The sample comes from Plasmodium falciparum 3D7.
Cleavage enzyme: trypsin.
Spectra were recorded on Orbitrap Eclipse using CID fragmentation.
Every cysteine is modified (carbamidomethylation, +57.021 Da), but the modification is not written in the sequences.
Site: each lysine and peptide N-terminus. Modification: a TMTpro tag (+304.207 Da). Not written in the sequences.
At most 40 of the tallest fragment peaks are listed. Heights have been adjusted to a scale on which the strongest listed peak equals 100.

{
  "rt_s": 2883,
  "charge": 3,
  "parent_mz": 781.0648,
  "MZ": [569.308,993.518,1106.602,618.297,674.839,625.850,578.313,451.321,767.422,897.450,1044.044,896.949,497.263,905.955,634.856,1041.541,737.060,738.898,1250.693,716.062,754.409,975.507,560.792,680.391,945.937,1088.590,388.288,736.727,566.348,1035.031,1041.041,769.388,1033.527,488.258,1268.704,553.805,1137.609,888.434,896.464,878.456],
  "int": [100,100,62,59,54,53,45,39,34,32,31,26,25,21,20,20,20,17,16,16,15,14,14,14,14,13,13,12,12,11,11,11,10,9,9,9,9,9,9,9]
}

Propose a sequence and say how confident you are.
RHS[Phospho]LQNDLPESNDK
Reliability: very strong

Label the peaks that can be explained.
m/z 451.321: y1
m/z 488.258: y6-18^2
m/z 497.263: y6^2
m/z 553.805: y7^2
m/z 566.348: y2
m/z 569.308: b7-98^2
m/z 618.297: b7^2
m/z 625.850: b8-98^2
m/z 674.839: b8^2
m/z 680.391: y3
m/z 738.898: b10-98^2
m/z 767.422: y4
m/z 878.456: b4
m/z 896.464: y5
m/z 896.949: b13-98^2
m/z 897.450: b13-98^2 isotope
m/z 945.937: b13^2
m/z 975.507: y6-18
m/z 993.518: y6
m/z 1088.590: y7-18
m/z 1106.602: y7
m/z 1137.609: b7-98
m/z 1250.693: b8-98